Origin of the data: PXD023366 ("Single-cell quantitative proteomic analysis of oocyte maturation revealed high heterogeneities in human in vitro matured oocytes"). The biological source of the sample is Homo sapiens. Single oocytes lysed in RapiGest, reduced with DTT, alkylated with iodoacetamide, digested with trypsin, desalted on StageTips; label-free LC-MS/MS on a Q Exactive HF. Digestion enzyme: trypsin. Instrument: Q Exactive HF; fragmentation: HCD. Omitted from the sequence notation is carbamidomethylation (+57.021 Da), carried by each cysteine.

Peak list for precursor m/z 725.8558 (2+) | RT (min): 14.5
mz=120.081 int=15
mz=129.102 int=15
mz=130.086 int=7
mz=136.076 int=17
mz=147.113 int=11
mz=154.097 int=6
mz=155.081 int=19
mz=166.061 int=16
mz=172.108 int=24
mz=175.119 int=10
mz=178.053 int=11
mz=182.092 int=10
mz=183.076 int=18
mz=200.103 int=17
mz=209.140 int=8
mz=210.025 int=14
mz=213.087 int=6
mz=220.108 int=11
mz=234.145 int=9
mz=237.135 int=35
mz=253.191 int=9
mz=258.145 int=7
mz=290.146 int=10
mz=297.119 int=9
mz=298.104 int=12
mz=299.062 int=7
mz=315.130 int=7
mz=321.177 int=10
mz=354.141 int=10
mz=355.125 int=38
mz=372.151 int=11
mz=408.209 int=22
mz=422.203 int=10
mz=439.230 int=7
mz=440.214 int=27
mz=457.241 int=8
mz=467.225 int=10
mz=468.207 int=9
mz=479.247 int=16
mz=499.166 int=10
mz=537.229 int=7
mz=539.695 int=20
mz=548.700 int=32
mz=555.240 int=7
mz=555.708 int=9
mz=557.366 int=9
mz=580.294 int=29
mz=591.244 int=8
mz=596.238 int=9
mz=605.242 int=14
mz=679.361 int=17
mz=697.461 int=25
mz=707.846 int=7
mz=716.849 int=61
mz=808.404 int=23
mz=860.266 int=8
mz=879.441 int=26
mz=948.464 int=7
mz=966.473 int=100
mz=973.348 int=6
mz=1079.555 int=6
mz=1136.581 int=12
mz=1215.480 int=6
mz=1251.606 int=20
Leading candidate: QADGISAEVTASSSK
How sure: firm, 99%
Modified residues: none; Formula: C58H99N17O26; Precursor error: +1.6 ppm; Intensity explained: 58%; Taxon: Homo sapiens; Observed mass: 1449.697 Da
Fragment ions: {"147.113": "y1", "234.145": "y2", "321.177": "y3", "408.209": "y4", "479.247": "y5", "580.294": "y6", "679.361": "y7", "808.404": "y8", "879.441": "y9", "966.473": "y10", "1079.555": "y11", "1136.581": "y12", "1251.606": "y13", "200.103": "b2", "315.130": "b3", "372.151": "b4", "129.102": "y1-H2O", "130.086": "y1-NH3", "948.464": "y10-H2O", "182.092": "b2-H2O", "183.076": "b2-NH3", "297.119": "b3-H2O", "298.104": "b3-NH3", "354.141": "b4-H2O", "355.125": "b4-NH3", "467.225": "b5-H2O", "468.207": "b5-NH3", "555.240": "b6-NH3", "172.108": "a2", "716.849": "parent-H2O++", "258.145": "GIS internal"}